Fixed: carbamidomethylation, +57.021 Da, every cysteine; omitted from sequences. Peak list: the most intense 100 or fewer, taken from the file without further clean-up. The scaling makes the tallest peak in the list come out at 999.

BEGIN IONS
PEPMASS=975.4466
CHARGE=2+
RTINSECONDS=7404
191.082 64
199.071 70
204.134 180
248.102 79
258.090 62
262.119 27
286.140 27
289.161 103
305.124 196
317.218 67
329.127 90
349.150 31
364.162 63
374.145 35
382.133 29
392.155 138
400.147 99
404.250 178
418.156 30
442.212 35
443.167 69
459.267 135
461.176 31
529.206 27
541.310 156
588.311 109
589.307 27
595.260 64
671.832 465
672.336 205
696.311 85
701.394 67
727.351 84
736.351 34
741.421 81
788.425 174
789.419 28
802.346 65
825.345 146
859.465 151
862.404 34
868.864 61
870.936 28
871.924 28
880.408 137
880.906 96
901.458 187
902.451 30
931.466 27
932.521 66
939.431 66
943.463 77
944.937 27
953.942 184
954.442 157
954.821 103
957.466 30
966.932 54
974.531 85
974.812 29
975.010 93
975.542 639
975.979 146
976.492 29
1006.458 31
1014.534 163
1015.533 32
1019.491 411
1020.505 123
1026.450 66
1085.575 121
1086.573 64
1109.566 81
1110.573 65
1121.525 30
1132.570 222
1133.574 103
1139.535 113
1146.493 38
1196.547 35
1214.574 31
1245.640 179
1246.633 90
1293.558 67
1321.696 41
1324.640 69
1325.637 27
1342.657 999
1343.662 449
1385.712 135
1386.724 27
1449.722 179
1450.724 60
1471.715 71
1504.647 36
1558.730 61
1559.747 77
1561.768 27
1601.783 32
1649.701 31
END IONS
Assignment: (carb)-FGGSSEPCALCSLHSIGK (0.99)
Modified residues: carbamylation on the N-terminus | Calculated monoisotopic mass: 1948.8771 Da | Error: +0.8 ppm | Backbone bonds with an ion: 14 of 17 | Protein's organism: Homo sapiens | Measured neutral mass: 1948.879 Da | Residues whose order the peaks leave open: P7-C8, S12-L13, G17-K18
Ions assigned:
b1+ 191.08
y2+ 204.13
b2+ 248.10
int. PC 258.09
b3+ 305.12
y3+ 317.22
int. PCA 329.13
a4+ 364.16
b4-H2O+ 374.15
b4+ 392.16
y4+ 404.25
int. PCAL 442.21
b5-H2O+ 461.18
y5+ 541.31
y12++ 671.83
y12++ M+1 672.34
y13-H2O++ 727.35
y13++ 736.35
y7+ 741.42
y17++ 880.41
y17++ M+1 880.91
y8+ 901.46
precursor-NH3++ 966.93
y9+ 1014.53
y9+ M+1 1015.53
y10+ 1085.58
y10+ M+1 1086.57
y12-H2O+ 1324.64
y12-H2O+ M+1 1325.64
y12+ 1342.66
y12+ M+1 1343.66
y14+ 1558.73

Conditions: Sample origin: Homo sapiens. Sample conditions: material: cell lysate tryptic digest; method: 1D RP UHPLC-MS/MS, 240 min gradient. Peptides were fragmented with HCD.